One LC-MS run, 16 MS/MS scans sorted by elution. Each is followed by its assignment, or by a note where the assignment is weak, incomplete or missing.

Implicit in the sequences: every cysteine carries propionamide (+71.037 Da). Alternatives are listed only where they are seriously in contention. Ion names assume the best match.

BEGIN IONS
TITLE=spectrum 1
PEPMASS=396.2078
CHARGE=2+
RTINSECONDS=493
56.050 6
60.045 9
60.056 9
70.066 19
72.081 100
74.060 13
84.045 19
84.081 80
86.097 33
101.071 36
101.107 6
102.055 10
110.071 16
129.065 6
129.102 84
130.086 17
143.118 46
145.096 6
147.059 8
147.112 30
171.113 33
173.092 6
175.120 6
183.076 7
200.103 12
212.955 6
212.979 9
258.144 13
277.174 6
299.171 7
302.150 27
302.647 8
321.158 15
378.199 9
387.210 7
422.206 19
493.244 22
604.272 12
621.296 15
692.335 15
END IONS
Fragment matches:
immonium V 72.081
immonium T 74.060
immonium Q-NH3 84.045
immonium K-NH3 84.081
immonium Q 101.071
immonium K 101.107
y1-H2O 129.102
y1-NH3 130.086
a2 143.118
internal-AT-CO 145.096
y1 147.112
b2 171.113
internal-AT 173.092
internal-AQ 200.103
b3 299.171
y5-H2O^2 302.150
y2 321.158
y3 422.206
y4 493.244
y5-NH3 604.272
y5 621.296
y6 692.335
Leading candidate: VAQATCK
How sure: 0.99
Other possibilities: nothing close
Modifications: only the fixed ones | Stretches of unproven order: none

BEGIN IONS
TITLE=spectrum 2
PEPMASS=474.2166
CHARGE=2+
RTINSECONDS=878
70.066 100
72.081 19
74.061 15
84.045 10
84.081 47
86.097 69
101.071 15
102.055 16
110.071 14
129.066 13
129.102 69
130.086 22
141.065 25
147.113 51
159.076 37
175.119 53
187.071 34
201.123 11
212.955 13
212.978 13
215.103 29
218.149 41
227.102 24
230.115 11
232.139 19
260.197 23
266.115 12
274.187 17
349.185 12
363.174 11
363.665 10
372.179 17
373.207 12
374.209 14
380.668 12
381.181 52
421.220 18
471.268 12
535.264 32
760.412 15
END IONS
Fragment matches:
immonium P 70.066
immonium V 72.081
immonium E-H2O 84.045
a1 102.055
a2 159.076
y1 175.119
b2 187.071
b3-H2O 266.115
y2 274.187
y6-CH4SO^2 349.185
y6-H2O^2 372.179
y6^2 381.181
y3 421.220
y4-CH4SO 471.268
y4 535.264
Leading candidate: EGPENM(+15.99)VR
How sure: 0.99
Other possibilities: nothing close
Modifications: oxidation on M6 | Stretches of unproven order: E1-G2, P3-E4

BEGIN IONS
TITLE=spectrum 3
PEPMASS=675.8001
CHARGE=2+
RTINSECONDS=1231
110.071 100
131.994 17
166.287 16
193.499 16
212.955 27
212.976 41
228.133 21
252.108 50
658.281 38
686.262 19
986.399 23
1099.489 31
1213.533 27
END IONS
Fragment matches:
immonium H 110.071
internal-NL 228.133
b2 252.108
y8 986.399
y9 1099.489
y10 1213.533
Leading candidate: HNLYSSESEER
How sure: 0.90
Other possibilities: nothing close
Modifications: none | Stretches of unproven order: Y4-R11

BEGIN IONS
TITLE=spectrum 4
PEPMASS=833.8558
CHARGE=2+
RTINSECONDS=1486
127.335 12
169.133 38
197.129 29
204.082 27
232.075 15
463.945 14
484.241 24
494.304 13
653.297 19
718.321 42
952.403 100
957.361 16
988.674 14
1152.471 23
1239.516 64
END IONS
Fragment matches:
internal-PV-CO 169.133
internal-PV 197.129
a2 204.082
b2 232.075
internal-PVSAE 484.241
y6 653.297
y14^2 718.321
y9 952.403
y12 1239.516
Leading candidate: GCPVSAEPSDSTCGSK
How sure: 0.90
Other possibilities: nothing close
Modifications: only the fixed ones | Stretches of unproven order: G1-C2, P3-V4, S5-E7, P8-D10, S11-K16

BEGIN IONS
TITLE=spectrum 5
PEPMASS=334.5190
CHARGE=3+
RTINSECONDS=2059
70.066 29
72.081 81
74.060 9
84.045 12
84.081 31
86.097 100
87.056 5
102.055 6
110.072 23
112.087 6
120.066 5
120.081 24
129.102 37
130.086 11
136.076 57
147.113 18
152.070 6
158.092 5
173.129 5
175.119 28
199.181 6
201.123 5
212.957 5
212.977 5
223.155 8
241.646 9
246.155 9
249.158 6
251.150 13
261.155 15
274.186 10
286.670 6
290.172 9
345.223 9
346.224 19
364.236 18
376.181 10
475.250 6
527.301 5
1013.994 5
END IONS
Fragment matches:
immonium V 72.081
y1^2 74.060
immonium K-NH3 84.081
immonium L/I 86.097
immonium N 87.056
immonium H 110.072
y1-H2O 129.102
y1-NH3 130.086
immonium Y 136.076
y1 147.113
a2 223.155
b2 251.150
y2 261.155
b3-H2O 346.224
b3 364.236
y3 376.181
y4 475.250
b4 527.301
Leading candidate: HIIYVDNK
How sure: 0.99
Other possibilities: nothing close
Modifications: none | Stretches of unproven order: H1-I2

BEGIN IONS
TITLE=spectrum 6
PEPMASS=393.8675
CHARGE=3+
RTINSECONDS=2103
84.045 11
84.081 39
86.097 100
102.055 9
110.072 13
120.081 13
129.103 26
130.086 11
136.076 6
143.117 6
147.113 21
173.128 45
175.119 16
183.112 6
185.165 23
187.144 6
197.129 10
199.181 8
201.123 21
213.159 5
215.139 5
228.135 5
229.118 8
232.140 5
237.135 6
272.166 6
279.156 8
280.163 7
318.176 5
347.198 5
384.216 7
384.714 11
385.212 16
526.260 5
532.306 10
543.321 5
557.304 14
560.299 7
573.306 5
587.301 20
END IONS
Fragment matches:
immonium K-NH3 84.081
immonium F 120.081
y1 175.119
y5^2 347.198
y9^2 526.260
Leading candidate: KDGADFGKWR
How sure: 0.90
Other possibilities: nothing close
Modifications: none | Stretches of unproven order: D2-D5, F6-W9

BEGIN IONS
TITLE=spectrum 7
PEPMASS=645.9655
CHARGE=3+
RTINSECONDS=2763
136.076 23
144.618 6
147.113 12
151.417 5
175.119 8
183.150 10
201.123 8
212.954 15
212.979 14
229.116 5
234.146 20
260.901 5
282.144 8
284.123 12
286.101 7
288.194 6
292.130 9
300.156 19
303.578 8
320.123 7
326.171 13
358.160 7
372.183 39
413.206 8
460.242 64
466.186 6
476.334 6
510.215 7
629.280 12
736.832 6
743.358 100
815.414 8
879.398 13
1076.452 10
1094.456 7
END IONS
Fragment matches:
immonium Y 136.076
y1 147.113
y2 234.146
internal-PAD 284.123
internal-YQ 292.130
b3-H2O 320.123
internal-PID 326.171
y7^2 372.183
y8-NH3^2 413.206
y4 460.242
b4 466.186
y6-NH3 629.280
y7 743.358
b10-H2O 1076.452
b10 1094.456
Leading candidate: SSYQPIDSSEVPADPESK
How sure: 0.90
Other possibilities: nothing close
Modifications: none | Stretches of unproven order: S1-Q4, P5-E10, P12-D14, P15-E16

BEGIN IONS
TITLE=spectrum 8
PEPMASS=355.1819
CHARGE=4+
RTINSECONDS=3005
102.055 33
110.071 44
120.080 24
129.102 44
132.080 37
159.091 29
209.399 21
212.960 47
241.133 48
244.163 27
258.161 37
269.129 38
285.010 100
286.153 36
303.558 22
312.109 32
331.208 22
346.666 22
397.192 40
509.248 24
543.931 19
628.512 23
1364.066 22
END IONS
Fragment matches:
immonium E 102.055
immonium H 110.071
y1-H2O 129.102
immonium W 159.091
y2 244.163
a2 258.161
b2 286.153
y5^2 346.666
y6^2 397.192
y8-H2O^2 509.248
Leading candidate: WVPEITHHCPK
How sure: 0.90
Other possibilities: nothing close
Modifications: only the fixed ones | Stretches of unproven order: W1-V2, P3-I5, H7-C9, P10-K11

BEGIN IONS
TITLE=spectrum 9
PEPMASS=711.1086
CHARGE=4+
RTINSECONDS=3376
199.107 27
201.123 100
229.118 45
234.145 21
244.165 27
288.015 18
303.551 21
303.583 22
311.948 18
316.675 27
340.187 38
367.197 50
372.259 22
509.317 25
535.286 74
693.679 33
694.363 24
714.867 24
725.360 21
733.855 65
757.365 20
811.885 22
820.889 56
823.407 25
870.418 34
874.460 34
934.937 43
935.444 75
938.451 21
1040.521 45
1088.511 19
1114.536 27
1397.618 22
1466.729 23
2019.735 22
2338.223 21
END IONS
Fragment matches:
internal-PT 199.107
a2 201.123
b2 229.118
y2 244.165
internal-PLE 340.187
internal-PAPT 367.197
y3 372.259
y4 509.317
internal-PAPTPA 535.286
y19^3 693.679
y13^2 733.855
y15-H2O^2 811.885
y15^2 820.889
y16^2 870.418
y17^2 934.937
y17^2 isotope 935.444
y13 1466.729
Leading candidate: EVPAPTPAPLEVSSPETTEEVGDHKPK
How sure: 0.90
Other possibilities: nothing close
Modifications: none | Stretches of unproven order: E1-V2, P3-A8, P9-L10, P15-D23, P26-K27

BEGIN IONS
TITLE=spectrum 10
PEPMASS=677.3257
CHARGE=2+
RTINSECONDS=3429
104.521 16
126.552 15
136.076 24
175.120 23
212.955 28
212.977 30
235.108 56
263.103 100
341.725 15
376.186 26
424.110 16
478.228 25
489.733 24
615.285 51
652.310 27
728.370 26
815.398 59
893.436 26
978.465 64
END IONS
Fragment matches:
immonium Y 136.076
y1 175.120
a2 235.108
b2 263.103
b3 376.186
y4 478.228
y8^2 489.733
y5 615.285
y6 728.370
y7 815.398
y8 978.465
Leading candidate: DFIYSLHSSER
How sure: 0.99
Other possibilities: nothing close
Modifications: none | Stretches of unproven order: D1-F2, S8-E10

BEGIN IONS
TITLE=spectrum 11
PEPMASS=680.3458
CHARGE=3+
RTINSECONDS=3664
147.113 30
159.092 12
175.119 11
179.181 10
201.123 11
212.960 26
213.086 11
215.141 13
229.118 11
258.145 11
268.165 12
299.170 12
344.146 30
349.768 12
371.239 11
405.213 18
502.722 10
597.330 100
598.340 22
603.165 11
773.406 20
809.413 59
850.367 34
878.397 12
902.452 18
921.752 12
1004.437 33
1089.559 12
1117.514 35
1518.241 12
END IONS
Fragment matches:
y1 175.119
internal-EV-CO 201.123
internal-PD 213.086
internal-EV 229.118
internal-PGL 268.165
y5^2 299.170
y3 371.239
y7^2 405.213
b9^2 502.722
y5 597.330
y7 809.413
b7 850.367
b9 1004.437
b10 1117.514
Leading candidate: TRYEDANPGLLPDPEVPR
How sure: 0.90
Other possibilities: nothing close
Modifications: none | Stretches of unproven order: T1-N7, P8-G9, P12-D13, P14-E15, V16-P17

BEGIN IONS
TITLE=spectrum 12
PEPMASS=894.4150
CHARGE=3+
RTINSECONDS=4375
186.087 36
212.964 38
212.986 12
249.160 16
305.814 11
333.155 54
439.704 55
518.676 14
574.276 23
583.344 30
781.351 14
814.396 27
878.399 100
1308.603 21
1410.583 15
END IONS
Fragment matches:
b2 186.087
b3 333.155
y8^2 439.704
y7 781.351
y8 878.399
Leading candidate: GQFVPVGGTWVEM(+15.99)DGNLPSGESM(+15.99)VR
How sure: 0.60
Other possibilities: other (0.40)

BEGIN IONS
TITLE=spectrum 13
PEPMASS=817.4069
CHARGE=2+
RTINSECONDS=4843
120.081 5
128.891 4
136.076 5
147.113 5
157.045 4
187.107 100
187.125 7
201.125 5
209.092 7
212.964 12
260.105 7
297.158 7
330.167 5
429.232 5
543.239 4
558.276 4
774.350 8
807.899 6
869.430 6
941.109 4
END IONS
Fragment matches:
y2 187.107
b2 201.125
internal-MQ 260.105
y3-H2O 297.158
b3 330.167
b4 429.232
b5 558.276
b7 774.350
b8-H2O 869.430
Leading candidate: LSEVEESISTLMQPA
How sure: 0.90
Other possibilities: nothing close
Modifications: none | Stretches of unproven order: L1-S2, E6-S7, I8-Q13, P14-A15

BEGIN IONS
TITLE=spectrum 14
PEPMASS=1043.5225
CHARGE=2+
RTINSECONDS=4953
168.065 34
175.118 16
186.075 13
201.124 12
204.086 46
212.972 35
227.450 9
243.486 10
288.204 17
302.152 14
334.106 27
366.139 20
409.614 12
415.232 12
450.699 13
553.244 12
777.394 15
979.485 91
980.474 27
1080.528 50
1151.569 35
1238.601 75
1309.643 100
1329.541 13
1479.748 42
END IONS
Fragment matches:
y1 175.118
y2 288.204
internal-PFG 302.152
internal-PFGL 415.232
b7 777.394
y9 979.485
y10 1080.528
y11 1151.569
y12 1238.601
y13 1309.643
y15 1479.748
Leading candidate: FTNPFGLASATPTTSSSMIR
How sure: 0.90
Other possibilities: nothing close
Modifications: none | Stretches of unproven order: F1-F5, G6-L7, P12-M18

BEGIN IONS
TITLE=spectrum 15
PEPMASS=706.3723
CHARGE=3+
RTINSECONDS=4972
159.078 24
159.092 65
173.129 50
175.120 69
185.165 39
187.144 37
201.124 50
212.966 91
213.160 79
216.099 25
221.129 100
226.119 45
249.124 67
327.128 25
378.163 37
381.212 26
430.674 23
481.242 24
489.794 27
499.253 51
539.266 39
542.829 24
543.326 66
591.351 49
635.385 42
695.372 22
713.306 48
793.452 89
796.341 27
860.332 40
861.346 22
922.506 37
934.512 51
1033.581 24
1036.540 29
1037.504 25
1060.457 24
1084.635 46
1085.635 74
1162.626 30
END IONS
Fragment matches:
immonium W 159.092
a2 173.129
y1 175.120
b2 201.124
internal-PQTAT 499.253
y5 635.385
y7 793.452
y8 922.506
y9 1036.540
Leading candidate: TVPQTATPVWNESASFLIR
How sure: 0.90
Other possibilities: nothing close
Modifications: none | Stretches of unproven order: T1-V2, P3-W10, S13-A14, S15-I18

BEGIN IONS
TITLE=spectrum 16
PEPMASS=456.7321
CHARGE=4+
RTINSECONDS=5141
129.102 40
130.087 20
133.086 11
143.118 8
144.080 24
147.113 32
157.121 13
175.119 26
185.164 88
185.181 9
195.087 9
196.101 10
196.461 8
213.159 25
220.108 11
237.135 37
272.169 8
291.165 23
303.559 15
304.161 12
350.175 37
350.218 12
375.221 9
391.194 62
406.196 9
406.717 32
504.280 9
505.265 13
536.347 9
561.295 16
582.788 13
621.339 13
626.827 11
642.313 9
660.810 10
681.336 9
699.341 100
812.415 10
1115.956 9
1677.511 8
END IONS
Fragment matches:
y1 175.119
y3^2 196.101
b2 237.135
y2 304.161
b3 350.218
y3 391.194
y4 504.280
y5 561.295
b12^2 660.810
Leading candidate: VHITLSTHECAGLSER
How sure: 0.90
Other possibilities: nothing close
Modifications: only the fixed ones | Stretches of unproven order: V1-H2, T4-A11

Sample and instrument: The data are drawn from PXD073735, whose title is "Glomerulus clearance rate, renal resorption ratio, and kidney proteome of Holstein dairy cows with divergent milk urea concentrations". Taxonomy: Bos taurus. Conditions of this sample: strain: German Holstein; material: kidney cortex and medulla; medium: total mixed ration, 15% crude protein. Peptides were generated by digestion with trypsin. The experiment used Q Exactive HF as its mass spectrometer.